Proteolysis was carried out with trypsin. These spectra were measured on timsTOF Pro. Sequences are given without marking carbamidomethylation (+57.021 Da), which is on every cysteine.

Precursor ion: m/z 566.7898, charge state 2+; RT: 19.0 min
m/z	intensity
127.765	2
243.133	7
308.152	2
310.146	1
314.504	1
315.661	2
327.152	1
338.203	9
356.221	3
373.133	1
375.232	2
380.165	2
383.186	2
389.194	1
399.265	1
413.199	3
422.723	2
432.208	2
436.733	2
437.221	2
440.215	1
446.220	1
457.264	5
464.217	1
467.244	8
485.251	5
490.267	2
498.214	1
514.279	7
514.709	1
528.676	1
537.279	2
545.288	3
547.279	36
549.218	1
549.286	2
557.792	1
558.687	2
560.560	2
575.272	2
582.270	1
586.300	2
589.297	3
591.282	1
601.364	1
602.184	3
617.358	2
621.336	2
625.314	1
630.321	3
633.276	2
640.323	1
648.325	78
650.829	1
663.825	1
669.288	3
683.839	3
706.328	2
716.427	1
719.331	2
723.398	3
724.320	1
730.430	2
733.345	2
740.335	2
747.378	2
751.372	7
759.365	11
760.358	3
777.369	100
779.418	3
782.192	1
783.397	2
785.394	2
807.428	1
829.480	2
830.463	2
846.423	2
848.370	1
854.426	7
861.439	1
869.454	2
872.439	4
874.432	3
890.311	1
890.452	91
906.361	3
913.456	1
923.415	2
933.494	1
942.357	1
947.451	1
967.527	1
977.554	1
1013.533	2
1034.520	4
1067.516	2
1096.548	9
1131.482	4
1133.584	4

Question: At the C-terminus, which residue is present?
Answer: R (arginine).

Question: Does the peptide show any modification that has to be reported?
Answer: No, there is none to report.

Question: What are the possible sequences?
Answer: ELLETGDTVR
P(correct): 0.99
Competing matches: none close

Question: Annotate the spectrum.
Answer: 243.133 b(2) | 315.661 y(6)-H2O²⁺ | 338.203 b(3)-H2O | 356.221 b(3) | 375.232 y(3) | 389.194 y(7)²⁺ | 436.733 y(8)-H2O²⁺ | 437.221 y(8)-NH3²⁺ | 457.264 a(4) | 467.244 b(4)-H2O | 485.251 b(4) | 490.267 y(4) | 547.279 y(5) | 557.792 parent-H2O²⁺ | 586.300 b(5) | 625.314 b(6)-H2O | 630.321 y(6)-H2O | 648.325 y(6) | 740.335 b(7)-H2O | 759.365 y(7)-H2O | 777.369 y(7) | 872.439 y(8)-H2O | 890.452 y(8)

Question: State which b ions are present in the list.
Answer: b2, b3, b4 and b5.

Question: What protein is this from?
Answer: Homoserine dehydrogenase (PDIGIT_LOCUS13786, A0A9W4UR41), residues 168 to 177.